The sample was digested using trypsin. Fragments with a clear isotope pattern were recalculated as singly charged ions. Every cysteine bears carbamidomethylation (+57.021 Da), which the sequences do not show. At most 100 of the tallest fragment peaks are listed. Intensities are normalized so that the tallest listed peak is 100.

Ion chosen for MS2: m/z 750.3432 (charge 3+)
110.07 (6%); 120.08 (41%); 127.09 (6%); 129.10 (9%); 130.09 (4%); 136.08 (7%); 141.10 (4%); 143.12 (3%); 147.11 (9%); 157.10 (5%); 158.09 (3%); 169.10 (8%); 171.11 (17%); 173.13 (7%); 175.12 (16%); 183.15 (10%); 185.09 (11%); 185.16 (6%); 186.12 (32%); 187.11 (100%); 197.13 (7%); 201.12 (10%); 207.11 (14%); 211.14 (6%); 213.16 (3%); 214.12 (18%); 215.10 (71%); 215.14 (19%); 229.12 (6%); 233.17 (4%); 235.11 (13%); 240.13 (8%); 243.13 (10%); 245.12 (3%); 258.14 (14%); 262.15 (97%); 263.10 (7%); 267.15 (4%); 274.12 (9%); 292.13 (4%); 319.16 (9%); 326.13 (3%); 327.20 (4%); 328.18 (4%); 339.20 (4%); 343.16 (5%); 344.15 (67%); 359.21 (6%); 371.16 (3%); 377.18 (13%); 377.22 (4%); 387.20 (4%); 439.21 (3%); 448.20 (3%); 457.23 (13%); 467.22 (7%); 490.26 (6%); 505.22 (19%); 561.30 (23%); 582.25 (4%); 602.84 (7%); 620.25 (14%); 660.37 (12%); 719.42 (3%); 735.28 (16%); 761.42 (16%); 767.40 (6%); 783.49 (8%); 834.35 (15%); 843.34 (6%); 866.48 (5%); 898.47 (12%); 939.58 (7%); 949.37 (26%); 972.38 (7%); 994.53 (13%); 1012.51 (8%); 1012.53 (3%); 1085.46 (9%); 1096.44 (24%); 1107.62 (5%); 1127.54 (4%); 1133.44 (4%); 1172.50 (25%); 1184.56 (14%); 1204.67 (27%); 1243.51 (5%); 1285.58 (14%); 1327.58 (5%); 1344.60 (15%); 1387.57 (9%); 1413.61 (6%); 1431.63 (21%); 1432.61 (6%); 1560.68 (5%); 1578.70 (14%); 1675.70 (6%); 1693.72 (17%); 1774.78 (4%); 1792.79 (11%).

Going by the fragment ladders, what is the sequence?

The uncharged mass of the precursor at m/z 750.3432 (3+) is 2248.008 Da.

y series, read from the C-terminus, beginning at water plus a proton (19.018):
y1 175.12: +156.10 = R
y2 262.15: +87.03 = S
y3 377.18: +115.03 = D
y4 490.26: +113.08 = L/I
y5 561.30: +71.04 = A
y6 660.37: +99.07 = V
y7 761.42: +101.05 = T
y8 898.47: +137.05 = H
y9 1012.51: +114.04 = N
y10 1127.54: +115.03 = perhaps D
y11 1184.56: +57.02 = G
y12 1344.60: +160.04 = C(+57.02)
y13 1431.63: +87.03 = S
y14 1578.70: +147.07 = F
y15 1693.72: +115.02 = D
y16 1792.79: +99.07 = V
From the last y ion to the intact peptide (MH+): 456.23 = a gap, left open

Beginning at a proton (1.007), read the b ions from the N-terminus:
b2 215.10: +214.09 = a gap, perhaps D + V
b3 344.15: +129.05 = E
b4 457.23: +113.08 = L/I

That gives <gap 214.09>ELVDFSCG<gap 115.03>NHTVALDSR; these steps do not settle the rest. Leu and Ile weigh the same, so both are written L.

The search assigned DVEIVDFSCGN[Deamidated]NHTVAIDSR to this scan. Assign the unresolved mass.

The gap of 214.09 is DV, calculated 214.095.
The gap of 115.03 is N[Deamidated], calculated 115.027.
Total: 2248.007 Da calculated, 2248.008 Da from the precursor.

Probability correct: 90%
Other possibilities: DVEIVDFSCGNN[Deamidated]HTVAIDSR, 5%
Peaks accounted for (top candidate):
110.07  Imm-H
120.08  Imm-F
143.12  int. VA-CO
158.09  y(1)-NH3
171.11  int. VA
173.13  int. TV-CO
175.12  y(1)
185.16  int. IV-CO
187.11  a(2)
201.12  int. TV
207.11  int. FS-CO
213.16  int. IV
215.10  b(2)
215.14  int. EI-CO
229.12  int. VE
235.11  int. FS
243.13  int. EI
245.12  y(2)-NH3
262.15  y(2)
263.10  int. DF
326.13  b(3)-H2O
344.15  b(3)
377.18  y(3)
457.23  b(4)
490.26  y(4)
561.30  y(5)
660.37  y(6)
761.42  y(7)
898.47  y(8)
1012.51  y(9)
1127.54  y(10)
1184.56  y(11)
1327.58  y(12)-NH3
1344.60  y(12)
1413.61  y(13)-H2O
1431.63  y(13)
1560.68  y(14)-H2O
1578.70  y(14)
1675.70  y(15)-H2O
1693.72  y(15)
1774.78  y(16)-H2O
1792.79  y(16)